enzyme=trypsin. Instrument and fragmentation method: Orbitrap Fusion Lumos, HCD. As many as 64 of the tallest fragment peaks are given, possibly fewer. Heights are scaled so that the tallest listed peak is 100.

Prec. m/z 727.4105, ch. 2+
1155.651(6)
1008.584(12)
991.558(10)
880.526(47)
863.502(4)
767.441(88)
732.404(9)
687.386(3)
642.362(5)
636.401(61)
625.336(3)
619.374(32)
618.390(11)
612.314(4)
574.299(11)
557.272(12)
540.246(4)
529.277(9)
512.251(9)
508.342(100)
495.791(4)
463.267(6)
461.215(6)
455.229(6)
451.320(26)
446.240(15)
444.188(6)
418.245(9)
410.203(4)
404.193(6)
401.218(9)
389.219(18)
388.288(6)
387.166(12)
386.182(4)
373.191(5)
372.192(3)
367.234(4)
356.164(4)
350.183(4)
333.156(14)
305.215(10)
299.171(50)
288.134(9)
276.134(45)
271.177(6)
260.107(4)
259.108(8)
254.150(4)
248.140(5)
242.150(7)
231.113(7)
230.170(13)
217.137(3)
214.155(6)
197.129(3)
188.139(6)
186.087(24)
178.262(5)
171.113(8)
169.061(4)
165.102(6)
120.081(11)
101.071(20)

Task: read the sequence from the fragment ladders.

Precursor m/z = 727.4105, charge = 2+, neutral mass = 1452.806 Da.

For the y series, read from the C-terminus and start from water plus a proton (19.018):
y1 451.320: +432.302 = K(+304.21)
y2 508.342: +57.022 = G
y3 636.401: +128.059 = Q
y4 767.441: +131.040 = M
y5 880.526: +113.085 = L/I
y6 1008.584: +128.058 = Q
y7 1155.651: +147.067 = F
Gap between the last y ion and the whole peptide (MH+): 298.16 = an unresolved gap

b ions read from the N-terminal end; the starting point is a proton (1.007):
b2 171.113: +170.106 = a gap consistent with A + V, or G + L/I
b3 299.171: +128.058 = Q
b4 446.240: +147.069 = F
b5 574.299: +128.059 = Q
b6 687.386: +113.087 = L/I

Putting the steps together: (170.106 Da)QFQLMQGK[TMTpro]. This is not a full sequence. Read L as L or I.

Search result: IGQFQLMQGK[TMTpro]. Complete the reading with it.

The gap of 170.106 is IG, calculated 170.106.
The peptide's calculated mass is 1452.808 Da.

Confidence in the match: 99%
Ions assigned: 101.07 -> imm(Q), 120.08 -> imm(F), 171.11 -> b(2), 186.09 -> internal-GQ, 214.16 -> internal-QL-CO, 242.15 -> internal-QL, 248.14 -> internal-QF-CO, 260.11 -> internal-MQ, 271.18 -> a(3), 276.13 -> internal-QF, 299.17 -> b(3), 305.22 -> intact tag, 333.16 -> internal-GQF, 373.19 -> internal-QLM, 389.22 -> internal-FQL, 404.19 -> internal-QFQ, 418.25 -> a(4), 446.24 -> b(4), 451.32 -> y(1), 461.22 -> internal-GQFQ, 508.34 -> y(2), 557.27 -> b(5)-NH3, 574.30 -> b(5), 618.39 -> y(3)-H2O, 619.37 -> y(3)-NH3, 636.40 -> y(3), 642.36 -> y(8)++, 687.39 -> b(6), 767.44 -> y(4), 863.50 -> y(5)-NH3, 880.53 -> y(5), 991.56 -> y(6)-NH3, 1008.58 -> y(6), 1155.65 -> y(7)